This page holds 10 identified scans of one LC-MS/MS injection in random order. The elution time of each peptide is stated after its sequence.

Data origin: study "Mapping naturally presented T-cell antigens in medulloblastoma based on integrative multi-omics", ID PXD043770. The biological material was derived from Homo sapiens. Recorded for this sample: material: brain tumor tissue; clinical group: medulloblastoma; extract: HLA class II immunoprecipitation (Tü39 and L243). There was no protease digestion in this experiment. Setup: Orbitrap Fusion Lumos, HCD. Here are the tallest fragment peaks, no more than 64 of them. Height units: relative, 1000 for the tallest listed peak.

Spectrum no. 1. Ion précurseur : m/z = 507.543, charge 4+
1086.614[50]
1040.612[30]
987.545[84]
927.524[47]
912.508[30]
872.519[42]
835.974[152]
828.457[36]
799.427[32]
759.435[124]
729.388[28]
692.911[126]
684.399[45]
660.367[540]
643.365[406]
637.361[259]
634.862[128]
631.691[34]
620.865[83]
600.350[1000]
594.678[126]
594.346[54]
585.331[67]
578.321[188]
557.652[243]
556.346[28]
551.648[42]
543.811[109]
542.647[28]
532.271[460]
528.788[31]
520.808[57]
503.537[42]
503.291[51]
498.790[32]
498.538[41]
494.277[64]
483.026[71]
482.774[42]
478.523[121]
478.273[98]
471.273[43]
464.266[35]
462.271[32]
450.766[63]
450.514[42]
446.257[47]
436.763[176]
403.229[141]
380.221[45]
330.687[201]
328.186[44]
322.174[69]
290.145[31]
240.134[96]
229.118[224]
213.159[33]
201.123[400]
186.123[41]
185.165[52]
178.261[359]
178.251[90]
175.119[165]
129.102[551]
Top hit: VEKGTQGKIVDLVKELDR 0.99
Fragment assignments:
1086.614[50] <y9>
1040.612[30] <b10>
987.545[84] <y8>
927.524[47] <?>
912.508[30] <?>
872.519[42] <y7>
835.974[152] <y15^2>
828.457[36] <b8>
799.427[32] <?>
759.435[124] <y6>
729.388[28] <?>
692.911[126] <y12^2>
684.399[45] <b13^2>
660.367[540] <y5>
643.365[406] <y17^3>
637.361[259] <?>
634.862[128] <b12^2>
631.691[34] <?>
620.865[83] <?>
600.350[1000] <y10^2>
594.678[126] <?>
594.346[54] <?>
585.331[67] <?>
578.321[188] <b11^2>
557.652[243] <y15^3>
556.346[28] <?>
551.648[42] <?>
543.811[109] <y9^2>
542.647[28] <?>
532.271[460] <y4>
528.788[31] <?>
520.808[57] <b10^2>
503.537[42] <?>
503.291[51] <?>
498.790[32] <?>
498.538[41] <?>
494.277[64] <y8^2>
483.026[71] <y17^4 iso1>
482.774[42] <y17^4>
478.523[121] <?>
478.273[98] <?>
471.273[43] <b9^2>
464.266[35] <?>
462.271[32] <y12^3>
450.766[63] <y16^4 iso1>
450.514[42] <y16^4>
446.257[47] <?>
436.763[176] <y7^2>
403.229[141] <y3>
380.221[45] <y6^2>
330.687[201] <y5^2>
328.186[44] <internal-IVD>
322.174[69] <b6^2>
290.145[31] <y2>
240.134[96] <?>
229.118[224] <b2>
213.159[33] <internal-IV>
201.123[400] <a2>
186.123[41] <internal-KG>
185.165[52] <internal-IV-CO>
178.261[359] <?>
178.251[90] <?>
175.119[165] <y1>
129.102[551] <?>
RT (min): 53.0

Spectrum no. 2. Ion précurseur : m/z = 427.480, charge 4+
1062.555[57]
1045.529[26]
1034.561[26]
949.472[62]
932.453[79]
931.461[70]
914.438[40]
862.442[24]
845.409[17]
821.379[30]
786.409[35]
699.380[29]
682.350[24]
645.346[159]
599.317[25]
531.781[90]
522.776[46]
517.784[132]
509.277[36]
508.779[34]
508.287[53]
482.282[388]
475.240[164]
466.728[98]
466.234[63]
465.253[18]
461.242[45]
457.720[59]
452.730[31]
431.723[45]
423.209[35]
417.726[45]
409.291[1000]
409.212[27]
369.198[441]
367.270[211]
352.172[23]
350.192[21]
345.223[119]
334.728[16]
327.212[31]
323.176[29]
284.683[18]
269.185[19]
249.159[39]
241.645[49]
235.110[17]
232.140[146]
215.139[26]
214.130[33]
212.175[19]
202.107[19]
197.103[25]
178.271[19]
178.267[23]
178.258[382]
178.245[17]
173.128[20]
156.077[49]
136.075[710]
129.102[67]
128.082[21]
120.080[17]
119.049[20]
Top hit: KERVGEYSLYIGRH 0.99
Fragment assignments:
1062.555[57] <b9>
1045.529[26] <b9-NH3>
1034.561[26] <a9>
949.472[62] <b8>
932.453[79] <b8-NH3>
931.461[70] <b8-H2O>
914.438[40] <?>
862.442[24] <b7>
845.409[17] <b7-NH3>
821.379[30] <?>
786.409[35] <?>
699.380[29] <b6>
682.350[24] <b6-NH3>
645.346[159] <y5>
599.317[25] <?>
531.781[90] <b9^2>
522.776[46] <b9-H2O^2>
517.784[132] <?>
509.277[36] <?>
508.779[34] <?>
508.287[53] <?>
482.282[388] <y4>
475.240[164] <b8^2>
466.728[98] <b8-NH3^2>
466.234[63] <b8-H2O^2>
465.253[18] <y4-NH3>
461.242[45] <?>
457.720[59] <?>
452.730[31] <?>
431.723[45] <b7^2>
423.209[35] <b7-NH3^2>
417.726[45] <?>
409.291[1000] <?>
409.212[27] <b10^3>
369.198[441] <y3>
367.270[211] <?>
352.172[23] <y3-NH3>
350.192[21] <b6^2>
345.223[119] <?>
334.728[16] <?>
327.212[31] <internal-IGR>
323.176[29] <y5^2>
284.683[18] <?>
269.185[19] <?>
249.159[39] <?>
241.645[49] <y4^2>
235.110[17] <?>
232.140[146] <?>
215.139[26] <?>
214.130[33] <internal-GR>
212.175[19] <?>
202.107[19] <?>
197.103[25] <?>
178.271[19] <?>
178.267[23] <?>
178.258[382] <?>
178.245[17] <?>
173.128[20] <?>
156.077[49] <y1>
136.075[710] <Y immonium>
129.102[67] <?>
128.082[21] <?>
120.080[17] <?>
119.049[20] <?>
RT (min): 34.5

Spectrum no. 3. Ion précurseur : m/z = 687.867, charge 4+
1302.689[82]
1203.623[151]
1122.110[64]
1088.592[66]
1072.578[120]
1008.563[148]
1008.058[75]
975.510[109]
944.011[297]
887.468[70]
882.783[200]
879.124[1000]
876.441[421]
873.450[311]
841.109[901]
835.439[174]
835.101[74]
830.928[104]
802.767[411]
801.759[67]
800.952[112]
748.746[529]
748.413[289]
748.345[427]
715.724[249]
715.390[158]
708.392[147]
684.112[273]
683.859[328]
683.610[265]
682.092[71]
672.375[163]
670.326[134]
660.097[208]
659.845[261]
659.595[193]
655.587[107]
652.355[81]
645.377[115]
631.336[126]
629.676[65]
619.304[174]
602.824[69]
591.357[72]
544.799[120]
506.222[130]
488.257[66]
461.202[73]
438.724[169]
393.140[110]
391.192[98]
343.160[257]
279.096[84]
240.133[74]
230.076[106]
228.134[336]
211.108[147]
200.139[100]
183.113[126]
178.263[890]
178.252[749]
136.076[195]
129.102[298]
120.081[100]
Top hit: INDYVEKGTQGKIVDLVKELDRDT 0.99
Fragment assignments:
1302.689[82] <y11>
1203.623[151] <y10>
1122.110[64] <b20^2>
1088.592[66] <y9>
1072.578[120] <y19^2>
1008.563[148] <y18^2 iso1>
1008.058[75] <y18^2>
975.510[109] <y8>
944.011[297] <y17^2>
887.468[70] <b16^2>
882.783[200] <?>
879.124[1000] <y23^3>
876.441[421] <y7>
873.450[311] <?>
841.109[901] <y22^3>
835.439[174] <?>
835.101[74] <?>
830.928[104] <b15^2>
802.767[411] <y21^3>
801.759[67] <?>
800.952[112] <y14^2>
748.746[529] <b20^3 iso1>
748.413[289] <b20^3>
748.345[427] <y6>
715.724[249] <y19^3 iso1>
715.390[158] <y19^3>
708.392[147] <y12^2>
684.112[273] <precursor-NH3^4 iso2>
683.859[328] <precursor-NH3^4 iso1>
683.610[265] <precursor-NH3^4>
682.092[71] <?>
672.375[163] <y18^3>
670.326[134] <?>
660.097[208] <y23^4 iso2>
659.845[261] <y23^4 iso1>
659.595[193] <y23^4>
655.587[107] <?>
652.355[81] <?>
645.377[115] <?>
631.336[126] <?>
629.676[65] <y17^3>
619.304[174] <y5>
602.824[69] <?>
591.357[72] <?>
544.799[120] <y9^2>
506.222[130] <b4>
488.257[66] <y8^2>
461.202[73] <?>
438.724[169] <y7^2>
393.140[110] <internal-NDY>
391.192[98] <y3>
343.160[257] <b3>
279.096[84] <internal-DY>
240.133[74] <?>
230.076[106] <internal-ND>
228.134[336] <b2>
211.108[147] <b2-NH3>
200.139[100] <a2>
183.113[126] <?>
178.263[890] <?>
178.252[749] <?>
136.076[195] <Y immonium>
129.102[298] <?>
120.081[100] <?>
RT (min): 68.2

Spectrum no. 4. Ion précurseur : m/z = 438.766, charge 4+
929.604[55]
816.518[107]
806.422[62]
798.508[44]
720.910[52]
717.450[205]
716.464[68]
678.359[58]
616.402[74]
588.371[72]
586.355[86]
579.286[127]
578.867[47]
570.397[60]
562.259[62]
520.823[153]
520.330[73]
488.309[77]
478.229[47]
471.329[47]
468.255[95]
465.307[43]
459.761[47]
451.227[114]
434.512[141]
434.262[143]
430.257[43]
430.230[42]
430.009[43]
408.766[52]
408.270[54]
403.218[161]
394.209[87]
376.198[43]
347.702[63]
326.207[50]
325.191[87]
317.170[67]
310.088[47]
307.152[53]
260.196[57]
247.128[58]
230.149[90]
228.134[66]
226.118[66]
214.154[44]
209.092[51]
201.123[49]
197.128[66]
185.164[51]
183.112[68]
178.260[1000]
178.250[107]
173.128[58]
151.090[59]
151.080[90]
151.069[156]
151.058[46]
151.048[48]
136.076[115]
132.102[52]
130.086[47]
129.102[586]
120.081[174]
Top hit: QPKGGQVQIVTKKIDL 0.99
Fragment assignments:
929.604[55] <y8>
816.518[107] <y7>
806.422[62] <b8-NH3>
798.508[44] <y7-H2O>
720.910[52] <?>
717.450[205] <y6>
716.464[68] <?>
678.359[58] <b7-NH3>
616.402[74] <y5>
588.371[72] <?>
586.355[86] <?>
579.286[127] <b6-NH3>
578.867[47] <y10^2>
570.397[60] <?>
562.259[62] <?>
520.823[153] <y9-NH3^2>
520.330[73] <y9-H2O^2>
488.309[77] <y4>
478.229[47] <?>
471.329[47] <internal-TKKI>
468.255[95] <b5>
465.307[43] <y8^2>
459.761[47] <b9-H2O^2>
451.227[114] <b5-NH3>
434.512[141] <precursor-NH3^4>
434.262[143] <precursor-H2O^4>
430.257[43] <?>
430.230[42] <?>
430.009[43] <?>
408.766[52] <y7^2>
408.270[54] <?>
403.218[161] <b8-H2O^2>
394.209[87] <b4-NH3>
376.198[43] <?>
347.702[63] <?>
326.207[50] <?>
325.191[87] <?>
317.170[67] <?>
310.088[47] <?>
307.152[53] <?>
260.196[57] <?>
247.128[58] <y2>
230.149[90] <?>
228.134[66] <?>
226.118[66] <b2>
214.154[44] <?>
209.092[51] <b2-NH3>
201.123[49] <?>
197.128[66] <?>
185.164[51] <?>
183.112[68] <?>
178.260[1000] <?>
178.250[107] <?>
173.128[58] <?>
151.090[59] <?>
151.080[90] <?>
151.069[156] <?>
151.058[46] <?>
151.048[48] <?>
136.076[115] <?>
132.102[52] <y1>
130.086[47] <?>
129.102[586] <?>
120.081[174] <?>
RT (min): 42.0

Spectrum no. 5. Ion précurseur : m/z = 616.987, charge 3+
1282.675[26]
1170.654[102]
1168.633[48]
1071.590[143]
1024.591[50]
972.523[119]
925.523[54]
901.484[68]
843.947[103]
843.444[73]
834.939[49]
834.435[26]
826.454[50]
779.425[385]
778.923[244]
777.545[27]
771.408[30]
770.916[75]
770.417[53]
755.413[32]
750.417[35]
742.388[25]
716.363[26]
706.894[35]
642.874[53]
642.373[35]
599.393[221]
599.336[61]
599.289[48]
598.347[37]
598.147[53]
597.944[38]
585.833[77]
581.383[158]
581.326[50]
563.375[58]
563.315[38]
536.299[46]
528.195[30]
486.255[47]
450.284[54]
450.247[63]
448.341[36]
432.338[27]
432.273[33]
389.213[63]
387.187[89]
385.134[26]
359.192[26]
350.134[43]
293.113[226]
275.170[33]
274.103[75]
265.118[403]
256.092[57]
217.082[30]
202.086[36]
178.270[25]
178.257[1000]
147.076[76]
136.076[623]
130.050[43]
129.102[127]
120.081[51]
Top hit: YEGSEIVVAGRIADNKQ 0.99
Fragment assignments:
1282.675[26] <?>
1170.654[102] <y11>
1168.633[48] <?>
1071.590[143] <y10>
1024.591[50] <?>
972.523[119] <y9>
925.523[54] <?>
901.484[68] <y8>
843.947[103] <y16^2 iso1>
843.444[73] <y16^2>
834.939[49] <y16-H2O^2 iso1>
834.435[26] <y16-H2O^2>
826.454[50] <y7-H2O>
779.425[385] <y15^2 iso1>
778.923[244] <y15^2>
777.545[27] <?>
771.408[30] <?>
770.916[75] <?>
770.417[53] <?>
755.413[32] <?>
750.417[35] <y14^2>
742.388[25] <?>
716.363[26] <?>
706.894[35] <y13^2>
642.874[53] <y12^2 iso1>
642.373[35] <y12^2>
599.393[221] <?>
599.336[61] <?>
599.289[48] <?>
598.347[37] <?>
598.147[53] <?>
597.944[38] <?>
585.833[77] <y11^2>
581.383[158] <?>
581.326[50] <?>
563.375[58] <?>
563.315[38] <?>
536.299[46] <y10^2>
528.195[30] <?>
486.255[47] <?>
450.284[54] <?>
450.247[63] <?>
448.341[36] <?>
432.338[27] <?>
432.273[33] <?>
389.213[63] <y3>
387.187[89] <internal-GSEI>
385.134[26] <?>
359.192[26] <?>
350.134[43] <b3>
293.113[226] <b2>
275.170[33] <y2>
274.103[75] <internal-EGS>
265.118[403] <a2>
256.092[57] <internal-EGS-H2O>
217.082[30] <internal-SE>
202.086[36] <?>
178.270[25] <?>
178.257[1000] <?>
147.076[76] <y1>
136.076[623] <Y immonium>
130.050[43] <y1-NH3>
129.102[127] <?>
120.081[51] <?>
RT (min): 44.7

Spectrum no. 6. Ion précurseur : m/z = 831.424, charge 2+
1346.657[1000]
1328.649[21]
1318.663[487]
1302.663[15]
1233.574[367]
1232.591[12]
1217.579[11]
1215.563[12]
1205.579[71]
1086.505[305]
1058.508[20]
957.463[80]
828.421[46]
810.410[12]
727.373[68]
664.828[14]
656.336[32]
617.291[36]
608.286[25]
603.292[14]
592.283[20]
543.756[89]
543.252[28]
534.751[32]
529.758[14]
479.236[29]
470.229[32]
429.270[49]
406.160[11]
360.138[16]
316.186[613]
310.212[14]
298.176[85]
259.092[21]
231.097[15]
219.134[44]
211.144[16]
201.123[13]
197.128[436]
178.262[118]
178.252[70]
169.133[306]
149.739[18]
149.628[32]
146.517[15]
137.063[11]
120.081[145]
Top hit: GERAELATEEFLPVT 0.99
Fragment assignments:
1346.657[1000] <b12>
1328.649[21] <b12-H2O>
1318.663[487] <a12>
1302.663[15] <?>
1233.574[367] <b11>
1232.591[12] <?>
1217.579[11] <?>
1215.563[12] <b11-H2O>
1205.579[71] <a11>
1086.505[305] <b10>
1058.508[20] <a10>
957.463[80] <b9>
828.421[46] <b8>
810.410[12] <b8-H2O>
727.373[68] <b7>
664.828[14] <b12-H2O^2>
656.336[32] <b6>
617.291[36] <b11^2>
608.286[25] <b11-H2O^2>
603.292[14] <?>
592.283[20] <?>
543.756[89] <b10^2>
543.252[28] <b5>
534.751[32] <b10-H2O^2>
529.758[14] <?>
479.236[29] <b9^2>
470.229[32] <b9-H2O^2>
429.270[49] <y4>
406.160[11] <internal-EEF>
360.138[16] <internal-TEE>
316.186[613] <y3>
310.212[14] <internal-LPV>
298.176[85] <y3-H2O>
259.092[21] <internal-EE>
231.097[15] <internal-TE>
219.134[44] <y2>
211.144[16] <internal-LP>
201.123[13] <y2-H2O>
197.128[436] <internal-PV>
178.262[118] <?>
178.252[70] <?>
169.133[306] <internal-PV-CO>
149.739[18] <?>
149.628[32] <?>
146.517[15] <?>
137.063[11] <?>
120.081[145] <F immonium>
RT (min): 66.2

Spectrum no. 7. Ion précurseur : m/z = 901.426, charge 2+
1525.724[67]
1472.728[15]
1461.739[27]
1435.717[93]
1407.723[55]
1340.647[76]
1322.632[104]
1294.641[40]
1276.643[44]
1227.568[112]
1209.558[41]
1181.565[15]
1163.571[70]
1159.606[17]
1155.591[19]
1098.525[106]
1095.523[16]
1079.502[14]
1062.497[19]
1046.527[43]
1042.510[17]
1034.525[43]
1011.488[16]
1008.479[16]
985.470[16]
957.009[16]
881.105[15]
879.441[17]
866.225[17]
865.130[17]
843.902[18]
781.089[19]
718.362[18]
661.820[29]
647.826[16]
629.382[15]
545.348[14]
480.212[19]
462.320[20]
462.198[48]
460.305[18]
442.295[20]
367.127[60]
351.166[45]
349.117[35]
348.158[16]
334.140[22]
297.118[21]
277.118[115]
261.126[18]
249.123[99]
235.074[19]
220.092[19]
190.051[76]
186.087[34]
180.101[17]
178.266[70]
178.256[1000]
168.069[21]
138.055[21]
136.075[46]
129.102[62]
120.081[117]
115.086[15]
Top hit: FEGQLESDRFLLM[Oxidation]SGG 0.99
Fragment assignments:
1525.724[67] <y14>
1472.728[15] <?>
1461.739[27] <y14-CH4SO>
1435.717[93] <b12>
1407.723[55] <a12>
1340.647[76] <y12>
1322.632[104] <b11>
1294.641[40] <a11>
1276.643[44] <y12-CH4SO>
1227.568[112] <y11>
1209.558[41] <b10>
1181.565[15] <?>
1163.571[70] <y11-CH4SO>
1159.606[17] <?>
1155.591[19] <?>
1098.525[106] <y10>
1095.523[16] <?>
1079.502[14] <?>
1062.497[19] <?>
1046.527[43] <?>
1042.510[17] <?>
1034.525[43] <y10-CH4SO>
1011.488[16] <y9>
1008.479[16] <?>
985.470[16] <?>
957.009[16] <?>
881.105[15] <?>
879.441[17] <y8-NH3>
866.225[17] <?>
865.130[17] <?>
843.902[18] <?>
781.089[19] <?>
718.362[18] <b12^2>
661.820[29] <b11^2>
647.826[16] <?>
629.382[15] <?>
545.348[14] <?>
480.212[19] <y5>
462.320[20] <?>
462.198[48] <b4>
460.305[18] <?>
442.295[20] <?>
367.127[60] <y4>
351.166[45] <?>
349.117[35] <y4-H2O>
348.158[16] <internal-LM[Oxidation]S>
334.140[22] <b3>
297.118[21] <?>
277.118[115] <b2>
261.126[18] <?>
249.123[99] <a2>
235.074[19] <?>
220.092[19] <y3>
190.051[76] <?>
186.087[34] <?>
180.101[17] <?>
178.266[70] <?>
178.256[1000] <?>
168.069[21] <?>
138.055[21] <?>
136.075[46] <?>
129.102[62] <?>
120.081[117] <F immonium>
115.086[15] <?>
RT (min): 64.2

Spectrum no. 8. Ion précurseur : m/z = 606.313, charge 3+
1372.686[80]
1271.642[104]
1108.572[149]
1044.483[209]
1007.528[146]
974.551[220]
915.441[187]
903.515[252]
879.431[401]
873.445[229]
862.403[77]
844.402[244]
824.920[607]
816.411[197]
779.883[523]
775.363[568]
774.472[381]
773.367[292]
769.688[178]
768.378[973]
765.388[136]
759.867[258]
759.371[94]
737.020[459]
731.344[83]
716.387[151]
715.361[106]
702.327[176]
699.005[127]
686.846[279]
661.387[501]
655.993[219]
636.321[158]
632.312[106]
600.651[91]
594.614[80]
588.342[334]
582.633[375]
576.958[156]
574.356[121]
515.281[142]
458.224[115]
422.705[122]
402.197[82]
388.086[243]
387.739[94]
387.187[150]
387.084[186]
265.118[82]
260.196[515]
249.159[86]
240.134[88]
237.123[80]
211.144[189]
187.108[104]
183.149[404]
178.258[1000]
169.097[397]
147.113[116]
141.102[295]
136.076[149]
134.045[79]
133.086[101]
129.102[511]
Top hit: APIYTYTKNFRLSQD 0.99
Fragment assignments:
1372.686[80] <y11>
1271.642[104] <y10>
1108.572[149] <y9>
1044.483[209] <?>
1007.528[146] <y8>
974.551[220] <?>
915.441[187] <?>
903.515[252] <?>
879.431[401] <y7>
873.445[229] <y14^2>
862.403[77] <y7-NH3>
844.402[244] <?>
824.920[607] <y13^2>
816.411[197] <y13-NH3^2>
779.883[523] <?>
775.363[568] <?>
774.472[381] <?>
773.367[292] <?>
769.688[178] <?>
768.378[973] <y12^2>
765.388[136] <y6>
759.867[258] <y12-NH3^2>
759.371[94] <y12-H2O^2>
737.020[459] <?>
731.344[83] <?>
716.387[151] <?>
715.361[106] <?>
702.327[176] <?>
699.005[127] <?>
686.846[279] <y11^2>
661.387[501] <?>
655.993[219] <?>
636.321[158] <y10^2>
632.312[106] <?>
600.651[91] <?>
594.614[80] <?>
588.342[334] <?>
582.633[375] <y14^3>
576.958[156] <?>
574.356[121] <?>
515.281[142] <?>
458.224[115] <?>
422.705[122] <?>
402.197[82] <?>
388.086[243] <?>
387.739[94] <?>
387.187[150] <?>
387.084[186] <?>
265.118[82] <?>
260.196[515] <?>
249.159[86] <?>
240.134[88] <?>
237.123[80] <?>
211.144[189] <?>
187.108[104] <?>
183.149[404] <?>
178.258[1000] <?>
169.097[397] <b2>
147.113[116] <?>
141.102[295] <a2>
136.076[149] <Y immonium>
134.045[79] <y1>
133.086[101] <?>
129.102[511] <?>
RT (min): 53.5

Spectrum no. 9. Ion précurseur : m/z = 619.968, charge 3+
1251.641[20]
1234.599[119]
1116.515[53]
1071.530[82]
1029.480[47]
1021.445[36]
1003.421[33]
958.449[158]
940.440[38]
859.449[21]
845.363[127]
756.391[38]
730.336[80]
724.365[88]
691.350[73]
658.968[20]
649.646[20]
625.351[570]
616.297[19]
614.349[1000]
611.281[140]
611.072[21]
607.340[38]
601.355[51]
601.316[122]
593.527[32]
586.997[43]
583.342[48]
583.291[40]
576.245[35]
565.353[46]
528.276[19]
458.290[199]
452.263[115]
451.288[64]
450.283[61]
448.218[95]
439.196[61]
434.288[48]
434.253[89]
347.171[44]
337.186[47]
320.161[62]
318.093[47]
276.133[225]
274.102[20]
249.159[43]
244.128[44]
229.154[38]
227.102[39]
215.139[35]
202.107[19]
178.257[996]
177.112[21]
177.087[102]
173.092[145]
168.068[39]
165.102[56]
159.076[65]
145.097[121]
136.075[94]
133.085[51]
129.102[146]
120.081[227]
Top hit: TAFQYIIDNKGIDSDAS 0.99
Fragment assignments:
1251.641[20] <b11>
1234.599[119] <b11-NH3>
1116.515[53] <y11-H2O>
1071.530[82] <?>
1029.480[47] <?>
1021.445[36] <y10>
1003.421[33] <?>
958.449[158] <?>
940.440[38] <?>
859.449[21] <?>
845.363[127] <?>
756.391[38] <?>
730.336[80] <?>
724.365[88] <b6>
691.350[73] <?>
658.968[20] <?>
649.646[20] <?>
625.351[570] <?>
616.297[19] <?>
614.349[1000] <?>
611.281[140] <b5>
611.072[21] <?>
607.340[38] <?>
601.355[51] <?>
601.316[122] <?>
593.527[32] <?>
586.997[43] <?>
583.342[48] <?>
583.291[40] <a5>
576.245[35] <?>
565.353[46] <?>
528.276[19] <?>
458.290[199] <?>
452.263[115] <?>
451.288[64] <?>
450.283[61] <?>
448.218[95] <b4>
439.196[61] <internal-FQY>
434.288[48] <?>
434.253[89] <?>
347.171[44] <internal-AFQ>
337.186[47] <?>
320.161[62] <b3>
318.093[47] <internal-DSD>
276.133[225] <?>
274.102[20] <y3-H2O>
249.159[43] <?>
244.128[44] <?>
229.154[38] <?>
227.102[39] <?>
215.139[35] <?>
202.107[19] <?>
178.257[996] <?>
177.112[21] <?>
177.087[102] <y2>
173.092[145] <b2>
168.068[39] <?>
165.102[56] <?>
159.076[65] <y2-H2O>
145.097[121] <a2>
136.075[94] <Y immonium>
133.085[51] <?>
129.102[146] <?>
120.081[227] <F immonium>
RT (min): 63.4

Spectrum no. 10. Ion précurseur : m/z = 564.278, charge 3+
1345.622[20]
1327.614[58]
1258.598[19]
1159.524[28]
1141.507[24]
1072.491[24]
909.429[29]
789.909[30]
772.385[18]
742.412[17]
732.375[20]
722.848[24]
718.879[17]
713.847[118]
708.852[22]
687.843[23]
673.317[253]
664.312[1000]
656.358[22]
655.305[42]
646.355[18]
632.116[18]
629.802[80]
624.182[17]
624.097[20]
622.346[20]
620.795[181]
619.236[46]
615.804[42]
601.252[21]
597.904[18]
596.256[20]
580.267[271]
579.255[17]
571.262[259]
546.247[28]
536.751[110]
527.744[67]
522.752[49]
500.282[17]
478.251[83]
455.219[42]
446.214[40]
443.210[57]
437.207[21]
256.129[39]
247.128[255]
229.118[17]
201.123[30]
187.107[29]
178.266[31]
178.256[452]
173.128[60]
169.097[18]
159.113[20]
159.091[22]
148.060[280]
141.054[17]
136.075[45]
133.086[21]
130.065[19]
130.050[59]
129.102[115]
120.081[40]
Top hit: RSPHWGSTYSVSVVE 0.99
Fragment assignments:
1345.622[20] <b12>
1327.614[58] <b12-H2O>
1258.598[19] <b11>
1159.524[28] <b10>
1141.507[24] <b10-H2O>
1072.491[24] <b9>
909.429[29] <b8>
789.909[30] <?>
772.385[18] <b14^2>
742.412[17] <?>
732.375[20] <?>
722.848[24] <b13^2>
718.879[17] <?>
713.847[118] <b13-H2O^2>
708.852[22] <?>
687.843[23] <?>
673.317[253] <b12^2>
664.312[1000] <b12-H2O^2>
656.358[22] <?>
655.305[42] <?>
646.355[18] <?>
632.116[18] <?>
629.802[80] <b11^2>
624.182[17] <?>
624.097[20] <?>
622.346[20] <?>
620.795[181] <b11-H2O^2>
619.236[46] <?>
615.804[42] <?>
601.252[21] <?>
597.904[18] <?>
596.256[20] <?>
580.267[271] <b10^2>
579.255[17] <?>
571.262[259] <b10-H2O^2>
546.247[28] <?>
536.751[110] <b9^2>
527.744[67] <b9-H2O^2>
522.752[49] <?>
500.282[17] <?>
478.251[83] <b4>
455.219[42] <b8^2>
446.214[40] <b8-H2O^2>
443.210[57] <?>
437.207[21] <?>
256.129[39] <?>
247.128[255] <y2>
229.118[17] <y2-H2O>
201.123[30] <?>
187.107[29] <internal-SV>
178.266[31] <?>
178.256[452] <?>
173.128[60] <?>
169.097[18] <internal-SV-H2O>
159.113[20] <internal-SV-CO>
159.091[22] <W immonium>
148.060[280] <y1>
141.054[17] <?>
136.075[45] <Y immonium>
133.086[21] <?>
130.065[19] <?>
130.050[59] <y1-H2O>
129.102[115] <?>
120.081[40] <?>
RT (min): 46.8